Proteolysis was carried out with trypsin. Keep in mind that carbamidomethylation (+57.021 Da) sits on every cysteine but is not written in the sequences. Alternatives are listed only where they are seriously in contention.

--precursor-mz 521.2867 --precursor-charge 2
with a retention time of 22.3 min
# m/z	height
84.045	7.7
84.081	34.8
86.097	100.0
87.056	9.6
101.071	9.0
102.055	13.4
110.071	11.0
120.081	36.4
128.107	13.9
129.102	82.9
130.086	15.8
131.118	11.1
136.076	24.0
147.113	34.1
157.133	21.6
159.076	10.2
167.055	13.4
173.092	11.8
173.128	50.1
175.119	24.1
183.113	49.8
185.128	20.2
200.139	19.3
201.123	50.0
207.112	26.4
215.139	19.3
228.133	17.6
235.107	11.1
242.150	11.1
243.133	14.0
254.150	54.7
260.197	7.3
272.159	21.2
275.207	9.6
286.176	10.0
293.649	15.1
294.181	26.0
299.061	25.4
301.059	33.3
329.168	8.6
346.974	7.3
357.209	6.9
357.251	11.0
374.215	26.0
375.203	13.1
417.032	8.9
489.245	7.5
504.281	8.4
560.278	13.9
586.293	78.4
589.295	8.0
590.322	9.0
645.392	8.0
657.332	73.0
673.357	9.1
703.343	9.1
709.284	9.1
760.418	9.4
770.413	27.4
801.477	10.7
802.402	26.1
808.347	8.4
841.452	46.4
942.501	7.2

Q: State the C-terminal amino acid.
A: Arginine (R).

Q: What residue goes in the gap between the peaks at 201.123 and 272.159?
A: The spacing of 71.036 matches alanine (A), whose residue mass is 71.037.

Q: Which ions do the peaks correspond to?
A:
ion	m/z
y1 +R	175.119
y3 +AQ	374.215
y4 +D	489.245
y5 +P	586.293
y5^2	293.649
y6 +A	657.332
y6^2	329.168
y7 +I	770.413
y8 +A	841.452
y9 +T	942.501
b2 +VT	201.123
b3 +A	272.159
b2-H2O	183.113
b3-H2O	254.150
a2	173.128
internal AI-CO	157.133
internal TA	173.092
internal AI	185.128
internal TAI	286.176
imm(Q-NH3)	84.045
imm(L/I)	86.097
imm(Q)	101.071

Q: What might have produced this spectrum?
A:
1. VTAIAPDAQR (confidence 99%)

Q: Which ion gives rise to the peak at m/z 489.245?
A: The peak at m/z 489.245 is the ion y4, which here means the last 4 residues (DAQR), charge 1+.

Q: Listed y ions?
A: y1, y3, y4, y5, y6, y7, y8 and y9.